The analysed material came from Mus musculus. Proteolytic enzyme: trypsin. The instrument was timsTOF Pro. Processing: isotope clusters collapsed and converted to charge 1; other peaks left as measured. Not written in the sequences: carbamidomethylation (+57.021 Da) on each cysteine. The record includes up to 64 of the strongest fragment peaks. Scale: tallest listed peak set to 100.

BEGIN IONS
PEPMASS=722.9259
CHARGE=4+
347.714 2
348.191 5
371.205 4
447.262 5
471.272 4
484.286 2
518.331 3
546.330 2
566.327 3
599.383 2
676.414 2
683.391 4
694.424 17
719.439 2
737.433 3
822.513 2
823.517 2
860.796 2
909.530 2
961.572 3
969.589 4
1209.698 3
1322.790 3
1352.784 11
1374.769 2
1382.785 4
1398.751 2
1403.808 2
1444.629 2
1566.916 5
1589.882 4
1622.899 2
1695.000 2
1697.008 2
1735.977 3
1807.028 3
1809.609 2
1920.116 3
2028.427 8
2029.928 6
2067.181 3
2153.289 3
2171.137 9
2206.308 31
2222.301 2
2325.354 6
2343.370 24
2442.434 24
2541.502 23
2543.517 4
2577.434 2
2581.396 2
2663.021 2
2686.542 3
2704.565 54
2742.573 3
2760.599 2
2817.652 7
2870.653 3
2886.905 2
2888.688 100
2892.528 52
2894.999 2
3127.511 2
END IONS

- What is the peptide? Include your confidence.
  1. ALYVVHPTSLIKALWNIFKPLISHK (high)

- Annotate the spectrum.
  y6++ 347.714; b3 348.191; y3 371.205; b4 447.262; y4 484.286; a5 518.331; b5 546.330; y6-H2O 676.414; b6 683.391; y6 694.424; y7 822.513; y7 iso1 823.517; y8 969.589; b12 1322.790; y23++ 1352.784; y11 1382.785; y13 1566.916; y14 1695.000; b16 1807.028; b17 1920.116; b18 2067.181; y19 2206.308; y20-H2O 2325.354; y20 2343.370; y21 2442.434; y22 2541.502; y23-H2O 2686.542; y23 2704.565; b24 2742.573; y24 2817.652; precursor 2888.688

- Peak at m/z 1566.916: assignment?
  Assignment for m/z 1566.916: y13, i.e. the last 13 residues (ALWNIFKPLISHK), charge 1+.

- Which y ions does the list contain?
  y3, y4, y6, y7, y8, y11, y13, y14, y19, y20, y21, y22, y23 and y24.

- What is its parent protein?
  Rho GTPase-activating protein 8 (Arhgap8, Q9CXP4), residues 107 to 131.

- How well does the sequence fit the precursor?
  The theoretical value, m/z 722.9283, yields a relative error of -3.3 ppm.